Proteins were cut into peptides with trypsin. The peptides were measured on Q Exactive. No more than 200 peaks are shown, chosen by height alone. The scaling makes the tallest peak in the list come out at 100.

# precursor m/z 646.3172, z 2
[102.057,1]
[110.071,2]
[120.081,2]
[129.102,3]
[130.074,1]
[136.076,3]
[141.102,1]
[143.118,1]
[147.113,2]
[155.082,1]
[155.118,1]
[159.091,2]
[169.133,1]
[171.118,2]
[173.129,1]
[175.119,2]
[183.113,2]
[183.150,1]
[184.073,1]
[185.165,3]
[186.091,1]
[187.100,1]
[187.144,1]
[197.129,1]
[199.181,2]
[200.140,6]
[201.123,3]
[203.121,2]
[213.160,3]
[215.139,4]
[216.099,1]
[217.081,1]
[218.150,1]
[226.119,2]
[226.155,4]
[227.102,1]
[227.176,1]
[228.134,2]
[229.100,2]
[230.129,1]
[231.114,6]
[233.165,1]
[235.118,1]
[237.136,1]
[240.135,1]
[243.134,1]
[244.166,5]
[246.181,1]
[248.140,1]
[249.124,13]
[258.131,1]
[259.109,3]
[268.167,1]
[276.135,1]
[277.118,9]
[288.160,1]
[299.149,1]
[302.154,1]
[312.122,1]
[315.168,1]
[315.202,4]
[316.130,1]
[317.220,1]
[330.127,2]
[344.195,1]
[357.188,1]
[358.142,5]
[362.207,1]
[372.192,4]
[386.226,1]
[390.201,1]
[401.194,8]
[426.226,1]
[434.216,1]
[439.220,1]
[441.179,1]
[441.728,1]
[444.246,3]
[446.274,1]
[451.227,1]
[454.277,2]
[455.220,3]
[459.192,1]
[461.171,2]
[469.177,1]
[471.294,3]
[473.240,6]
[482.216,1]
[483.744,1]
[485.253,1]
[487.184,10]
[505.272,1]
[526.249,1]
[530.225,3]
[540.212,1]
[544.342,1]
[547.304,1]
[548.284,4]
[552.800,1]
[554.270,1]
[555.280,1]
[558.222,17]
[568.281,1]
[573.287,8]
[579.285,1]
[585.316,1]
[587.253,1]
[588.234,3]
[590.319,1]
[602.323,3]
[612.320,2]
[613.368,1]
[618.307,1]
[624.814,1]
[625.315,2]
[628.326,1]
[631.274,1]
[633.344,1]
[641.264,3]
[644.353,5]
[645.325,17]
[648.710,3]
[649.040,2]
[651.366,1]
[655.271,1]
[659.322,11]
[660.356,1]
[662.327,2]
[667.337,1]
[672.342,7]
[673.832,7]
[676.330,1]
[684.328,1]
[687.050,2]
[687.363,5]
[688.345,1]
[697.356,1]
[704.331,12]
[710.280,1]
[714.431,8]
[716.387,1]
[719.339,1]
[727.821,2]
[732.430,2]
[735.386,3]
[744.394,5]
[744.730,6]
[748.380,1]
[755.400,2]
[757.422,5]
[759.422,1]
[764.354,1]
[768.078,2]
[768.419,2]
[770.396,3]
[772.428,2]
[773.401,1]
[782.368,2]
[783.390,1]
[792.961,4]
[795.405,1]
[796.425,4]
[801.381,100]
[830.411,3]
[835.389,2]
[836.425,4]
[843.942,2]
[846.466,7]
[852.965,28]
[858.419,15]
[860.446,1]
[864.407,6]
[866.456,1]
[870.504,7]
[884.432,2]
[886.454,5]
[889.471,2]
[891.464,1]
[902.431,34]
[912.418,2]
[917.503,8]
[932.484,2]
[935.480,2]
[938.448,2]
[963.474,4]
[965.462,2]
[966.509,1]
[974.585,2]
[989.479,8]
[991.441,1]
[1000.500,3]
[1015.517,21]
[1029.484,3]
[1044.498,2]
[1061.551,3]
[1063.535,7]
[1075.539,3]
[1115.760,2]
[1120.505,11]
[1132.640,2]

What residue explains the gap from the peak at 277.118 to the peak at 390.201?
The gap amounts to 113.083; the matching residue is leucine or isoleucine (L/I) at residue mass 113.084.

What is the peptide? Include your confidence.
EFLTPMEEAPK (99%)

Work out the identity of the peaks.
y7+	801.381
y8+	902.431
y9+	1015.517
int PMEEA	558.222
a2+	249.124
y6+	704.331
int PMEE	487.184
b2+	277.118
y7++	401.194
y5+	573.287
b4-H2O+	473.240
int PME	358.142
y2+	244.166
y2-H2O+	226.155
y3+	315.202
b3-H2O+	372.192
y4+	444.246
y1-H2O+	129.102
b2-H2O+	259.109
imm(F)	120.081
y1+	147.113
int EEA	330.127
int MEEA	461.171
int TPME	459.192
b3+	390.201
b6+	719.339
y5-H2O+	555.280
a3+	362.207
a1+	102.057